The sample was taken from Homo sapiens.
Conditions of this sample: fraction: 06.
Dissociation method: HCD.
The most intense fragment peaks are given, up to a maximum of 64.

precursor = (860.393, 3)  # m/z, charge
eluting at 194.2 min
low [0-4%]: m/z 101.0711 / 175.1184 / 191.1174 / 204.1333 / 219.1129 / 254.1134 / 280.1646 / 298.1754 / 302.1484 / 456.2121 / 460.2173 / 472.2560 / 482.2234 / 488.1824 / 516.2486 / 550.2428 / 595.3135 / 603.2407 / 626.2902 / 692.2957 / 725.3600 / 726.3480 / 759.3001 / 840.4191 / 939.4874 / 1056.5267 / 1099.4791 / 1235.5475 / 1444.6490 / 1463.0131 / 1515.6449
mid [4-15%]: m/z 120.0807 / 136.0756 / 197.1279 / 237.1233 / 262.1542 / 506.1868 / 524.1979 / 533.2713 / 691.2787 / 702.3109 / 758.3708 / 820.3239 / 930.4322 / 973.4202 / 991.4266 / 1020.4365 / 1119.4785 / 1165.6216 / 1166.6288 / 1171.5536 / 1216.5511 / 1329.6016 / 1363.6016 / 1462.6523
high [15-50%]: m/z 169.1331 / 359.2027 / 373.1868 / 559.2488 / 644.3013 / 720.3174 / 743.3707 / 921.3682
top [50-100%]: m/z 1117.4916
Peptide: TYDGSPVPSSPFQVPVTEGC[+57.0215]DPSR
ID confidence: 99%
Molecular formula: C111H167N29O40S; Share of listed intensity explained: 80%; Bonds covered: 13 of 23; Protein: Filamin-A (FLNA, P21333); Observed mass: 2578.157 Da
Labelled peaks:
101.0711 imm. Q
120.0807 imm. F
136.0756 imm. Y
169.1331 int PV-CO
175.1184 y1
197.1279 int PV
237.1233 a2
262.1542 y2
280.1646 int PVT-H2O
298.1754 int PVT
359.2027 y3
373.1868 int PFQ
456.2121 y4-H2O
460.2173 int SPFQ
472.2560 int PFQV
506.1868 b5-H2O
524.1979 b5
550.2428 y10-H2O²⁺
559.2488 y10²⁺
603.2407 b6-H2O
644.3013 int PSSPFQ
691.2787 y6
702.3109 b7-H2O
720.3174 b7
820.3239 y7
921.3682 y8
930.4322 y17²⁺
973.4202 b10-H2O
991.4266 b10
1020.4365 y9
1099.4791 y10-H2O
1117.4916 y10
1216.5511 y11
1235.5475 b12
1363.6016 b13